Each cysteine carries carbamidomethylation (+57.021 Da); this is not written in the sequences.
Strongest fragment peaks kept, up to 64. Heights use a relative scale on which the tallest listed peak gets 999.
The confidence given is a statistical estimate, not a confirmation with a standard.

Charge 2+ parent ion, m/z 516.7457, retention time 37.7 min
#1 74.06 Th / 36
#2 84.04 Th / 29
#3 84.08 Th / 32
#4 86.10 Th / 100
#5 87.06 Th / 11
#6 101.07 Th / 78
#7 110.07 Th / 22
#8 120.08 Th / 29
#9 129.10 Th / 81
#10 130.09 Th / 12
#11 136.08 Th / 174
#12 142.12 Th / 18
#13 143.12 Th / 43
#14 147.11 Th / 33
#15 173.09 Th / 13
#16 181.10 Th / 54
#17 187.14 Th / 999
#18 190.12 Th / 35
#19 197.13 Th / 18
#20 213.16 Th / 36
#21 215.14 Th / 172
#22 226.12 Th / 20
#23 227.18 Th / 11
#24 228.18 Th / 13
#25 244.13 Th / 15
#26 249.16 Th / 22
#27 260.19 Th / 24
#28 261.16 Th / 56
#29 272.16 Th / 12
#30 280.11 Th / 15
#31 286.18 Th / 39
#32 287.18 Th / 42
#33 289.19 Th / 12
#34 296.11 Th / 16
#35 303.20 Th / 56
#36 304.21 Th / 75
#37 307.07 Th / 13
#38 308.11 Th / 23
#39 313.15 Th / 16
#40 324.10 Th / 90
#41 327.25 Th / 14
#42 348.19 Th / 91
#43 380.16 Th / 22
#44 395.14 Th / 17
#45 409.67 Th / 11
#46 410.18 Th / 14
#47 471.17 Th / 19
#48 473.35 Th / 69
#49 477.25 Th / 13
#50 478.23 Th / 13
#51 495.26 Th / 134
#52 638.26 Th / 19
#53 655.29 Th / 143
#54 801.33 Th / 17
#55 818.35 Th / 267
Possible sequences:
* TLYCFSNK (prob. 99%)
Formula: C46H69N11O14S
Error: +2.2 ppm
Matched intensity: 76%
Protein: Zinc finger and BTB domain-containing protein 10 (ZBTB10, Q96DT7)
Position in protein: 391-398
Protein's organism: Homo sapiens
Observed mass: 1031.477 Da
Residues the ladder does not order: T1-L2
Marked peaks: 74.06 a1, 84.08 imm. K-NH3, 86.10 imm. L/I, 87.06 imm. N, 120.08 imm. F, 129.10 y1-H2O, 130.09 y1-NH3, 136.08 imm. Y, 147.11 y1, 187.14 a2, 197.13 b2-H2O, 215.14 b2, 244.13 y2-NH3, 261.16 y2, 280.11 internal CF-CO, 296.11 internal YC-CO, 308.11 internal CF, 324.10 internal YC, 348.19 y3, 395.14 internal CFS, 471.17 internal YCF, 477.25 y4-H2O, 478.23 y4-NH3, 495.26 y4, 638.26 y5-NH3, 655.29 y5, 801.33 y6-NH3, 818.35 y6

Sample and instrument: The sample originates from Homo sapiens. The sample: strain: U2OS; treatment: hydroxyurea; time: 24 h; extract: His10-SUMO-2 conjugate purification (denaturing). Proteins were subjected to digestion with trypsin. Peptides were fragmented with HCD.